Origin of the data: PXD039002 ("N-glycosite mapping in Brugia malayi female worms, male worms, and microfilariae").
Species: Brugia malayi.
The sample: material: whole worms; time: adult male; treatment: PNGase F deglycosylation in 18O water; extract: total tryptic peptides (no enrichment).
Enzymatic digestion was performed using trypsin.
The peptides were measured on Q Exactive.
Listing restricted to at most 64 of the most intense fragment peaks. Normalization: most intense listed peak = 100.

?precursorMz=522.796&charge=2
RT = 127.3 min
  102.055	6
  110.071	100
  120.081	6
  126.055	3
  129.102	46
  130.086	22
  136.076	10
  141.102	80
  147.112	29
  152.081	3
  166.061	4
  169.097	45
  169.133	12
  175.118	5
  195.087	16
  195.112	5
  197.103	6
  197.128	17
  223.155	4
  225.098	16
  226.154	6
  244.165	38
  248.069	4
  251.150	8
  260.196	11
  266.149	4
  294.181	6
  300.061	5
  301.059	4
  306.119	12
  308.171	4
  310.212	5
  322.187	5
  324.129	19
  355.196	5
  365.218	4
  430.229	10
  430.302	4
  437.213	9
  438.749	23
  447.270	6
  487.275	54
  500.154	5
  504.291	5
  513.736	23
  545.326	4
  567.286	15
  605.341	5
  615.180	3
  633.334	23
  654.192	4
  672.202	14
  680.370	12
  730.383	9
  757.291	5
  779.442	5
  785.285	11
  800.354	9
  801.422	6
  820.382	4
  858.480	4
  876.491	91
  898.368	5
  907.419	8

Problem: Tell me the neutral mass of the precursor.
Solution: It comes to 1043.577 Da, via (m/z − 1.00728) × 2.

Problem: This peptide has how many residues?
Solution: The peptide is 10 residues long.

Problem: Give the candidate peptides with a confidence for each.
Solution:
1) APPVIHGEPK	99%

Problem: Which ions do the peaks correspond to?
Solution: 110.071 [Imm-H], 876.491 [y8+], 141.102 [a2+], 487.275 [y9++], 129.102 [y1-H2O+], 169.097 [b2+], 244.165 [y2+], 147.112 [y1+], 438.749 [y8++], 633.334 [internal-PVIHGE], 130.086 [y1-NH3+], 324.129 [internal-HGE], 197.128 [internal-PV], 195.087 [internal-HG], 567.286 [y5+], 169.133 [internal-PV-CO], 306.119 [internal-HGE-H2O], 680.370 [y6+], 430.229 [y4+], 437.213 [internal-IHGE], 251.150 [internal-IH], 447.270 [internal-PVIH], 102.055 [Imm-E], 226.154 [y2-H2O+], 294.181 [internal-PPV], 801.422 [b8+], 504.291 [internal-PVIHG], 310.212 [internal-PVI], 779.442 [y7+], 195.112 [internal-PP], 355.196 [y3-H2O+], 365.218 [b4+], 266.149 [b3+], 223.155 [internal-IH-CO], 858.480 [y8-H2O+], 308.171 [internal-IHG]

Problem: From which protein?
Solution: Bm5067, isoform b (Bm5067, A0A1I9G323), residues 20 to 29 (shared; other genes: 1).